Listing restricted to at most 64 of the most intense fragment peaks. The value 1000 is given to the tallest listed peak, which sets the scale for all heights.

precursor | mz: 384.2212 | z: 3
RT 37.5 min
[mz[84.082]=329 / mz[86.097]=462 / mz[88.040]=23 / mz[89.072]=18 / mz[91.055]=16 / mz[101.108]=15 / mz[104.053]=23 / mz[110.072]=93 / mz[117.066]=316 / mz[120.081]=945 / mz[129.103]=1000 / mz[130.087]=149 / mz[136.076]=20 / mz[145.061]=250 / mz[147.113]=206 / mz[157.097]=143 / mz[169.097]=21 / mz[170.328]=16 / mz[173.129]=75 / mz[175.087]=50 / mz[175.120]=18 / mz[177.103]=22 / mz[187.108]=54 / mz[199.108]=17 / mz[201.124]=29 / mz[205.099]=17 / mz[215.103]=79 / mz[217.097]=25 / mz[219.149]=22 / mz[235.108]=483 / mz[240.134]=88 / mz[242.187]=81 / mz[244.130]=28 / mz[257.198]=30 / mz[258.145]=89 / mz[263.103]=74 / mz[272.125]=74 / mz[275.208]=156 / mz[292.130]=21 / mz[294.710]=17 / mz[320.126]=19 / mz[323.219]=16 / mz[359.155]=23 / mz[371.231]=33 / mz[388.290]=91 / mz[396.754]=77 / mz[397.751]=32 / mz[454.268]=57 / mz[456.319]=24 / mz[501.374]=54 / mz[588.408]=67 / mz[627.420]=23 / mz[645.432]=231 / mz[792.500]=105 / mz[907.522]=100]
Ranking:
1) SGVDFGSLLKK | firm, 99%
Mods: none
Elemental formula: C52H87N13O16
Theoretical neutral mass: 1149.6394 Da
Error: +2.1 ppm
Backbone bonds with an ion: 9 of 10
Protein match: ATP-binding cassette sub-family C member 4 (Abcc4, E9Q236)
Species: Mus musculus
Assignments: y1-H2O = 129.103 | immonium F = 120.081 | internal DF-CO = 235.108 | immonium L/I = 86.097 | immonium K-NH3 = 84.082 | a2 = 117.066 | b2 = 145.061 | y6 = 645.432 | y1 = 147.113 | y2 = 275.208 | y1-NH3 = 130.087 | internal GV = 157.097 | y7 = 792.500 | y8 = 907.522 | y3 = 388.290 | internal GSL = 258.145 | internal GSL-H2O = 240.134 | internal LK = 242.187 | internal VD = 215.103 | y7++ = 396.754 | internal SL-CO = 173.129 | internal DF = 263.103 | internal GVD = 272.125 | y5 = 588.408 | y8++ = 454.268 | y4 = 501.374 | internal VD-CO = 187.108 | internal GSLL = 371.231 | y2-H2O = 257.198 | internal SL = 201.124 | b3 = 244.130 | b4 = 359.155 | immonium D = 88.040 | y6-H2O = 627.420 | internal FG-CO = 177.103 | internal FGS = 292.130 | internal DFG = 320.126 | internal FG = 205.099 | y5++ = 294.710 | y6++ = 323.219 | immonium K = 101.108

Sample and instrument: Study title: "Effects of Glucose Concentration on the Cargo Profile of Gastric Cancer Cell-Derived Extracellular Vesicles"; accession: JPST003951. Species: Mus musculus. EVs isolated from conditioned media of GAN-KP cells; proteins analysed by LC-MS/MS on a Q Exactive and searched against SwissProt Mus musculus. Sample details: strain: GAN-KP gastric cancer cells; material: extracellular vesicles from conditioned medium. Protease for the digest: trypsin. Acquired on Q Exactive.